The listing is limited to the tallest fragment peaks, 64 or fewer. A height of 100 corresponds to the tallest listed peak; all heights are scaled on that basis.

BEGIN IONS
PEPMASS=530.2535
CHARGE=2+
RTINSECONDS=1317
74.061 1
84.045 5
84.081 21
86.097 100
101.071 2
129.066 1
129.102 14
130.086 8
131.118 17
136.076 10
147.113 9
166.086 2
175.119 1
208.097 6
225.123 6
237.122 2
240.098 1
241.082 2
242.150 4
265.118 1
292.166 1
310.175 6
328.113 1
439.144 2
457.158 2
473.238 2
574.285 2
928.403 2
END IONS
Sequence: IQEDTYYK (prob. 99%)
Modified residues: none | Formula: C48H70N10O17 | Bond coverage: 5 of 7 | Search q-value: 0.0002 | Species: Priestia megaterium | Observed mass: 1058.492 Da | Order taken from the database: I1-Q2, E3-D4
Assigned peaks: 147.113 [y1] | 310.175 [y2] | 473.238 [y3] | 574.285 [y4] | 242.150 [b2] | 129.102 [y1-H2O] | 130.086 [y1-NH3] | 292.166 [y2-H2O] | 928.403 [y7-H2O] | 225.123 [b2-NH3] | 237.122 [internal-TY-CO] | 265.118 [internal-TY] | 74.061 [immonium T] | 84.045 [immonium E-H2O] | 84.081 [immonium K-NH3] | 86.097 [immonium L/I] | 101.071 [immonium Q] | 136.076 [immonium Y]

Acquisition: Sample origin: Priestia megaterium NBRC 15308 = ATCC 14581. The study examines the expression of two isoleucyl-tRNA synthetase genes (ileS1, constitutive; ileS2, stress-induced and conferring mupirocin resistance) in Priestia megaterium. Cells were grown under control conditions and with mupirocin, and their proteomes were analysed. Conditions of this sample: strain: NBRC 15308 (ATCC 14581). Protein cleavage by trypsin. Instrument: Q Exactive.